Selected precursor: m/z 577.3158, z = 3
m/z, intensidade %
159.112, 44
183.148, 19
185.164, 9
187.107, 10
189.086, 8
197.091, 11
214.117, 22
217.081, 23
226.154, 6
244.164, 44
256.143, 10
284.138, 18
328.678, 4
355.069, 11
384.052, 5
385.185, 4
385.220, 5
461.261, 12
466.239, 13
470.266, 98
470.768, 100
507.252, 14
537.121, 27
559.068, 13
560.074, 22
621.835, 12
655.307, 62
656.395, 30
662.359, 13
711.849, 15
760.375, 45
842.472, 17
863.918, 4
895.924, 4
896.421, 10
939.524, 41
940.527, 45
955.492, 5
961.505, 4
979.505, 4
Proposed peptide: HSQIPVIADIHFQPK - 90%
Modifications: none; Molecular formula: C80H124N22O21; Calculated mass: 1728.9311 Da; Mass error: -3.2 ppm; Intensity explained: 11%; Bond coverage: 6 of 14; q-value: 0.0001; Order not fixed by the main ion series: H1-I4, P5-V6, A8-D9, H11-Q13, P14-K15
Peak identities: y2 +PK at 244.164, y5 2+ +HFQ at 328.678, y6 2+ +I at 385.220, y8 +AD at 955.492, b4 at 466.239, b6 +PV at 662.359, b9 +IAD at 961.505, y2-H2O at 226.154

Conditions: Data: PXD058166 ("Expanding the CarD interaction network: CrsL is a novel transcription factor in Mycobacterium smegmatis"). Sample species: Mycolicibacterium smegmatis. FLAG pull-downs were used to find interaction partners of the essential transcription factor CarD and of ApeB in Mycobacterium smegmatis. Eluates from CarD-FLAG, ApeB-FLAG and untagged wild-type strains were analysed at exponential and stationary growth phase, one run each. Conditions of this sample: material: cells; genotype: ApeB-FLAG; treatment: anhydrotetracycline induction; dose: 10 ng/mL anhydrotetracycline; time: stationary phase (24 h); medium: Middlebrook 7H9 with 0.2% glycerol and 0.05% Tween 80; extract: anti-FLAG immunoprecipitation eluate. enzyme=trypsin. Instrument: Orbitrap Fusion Lumos (fragmentation by HCD).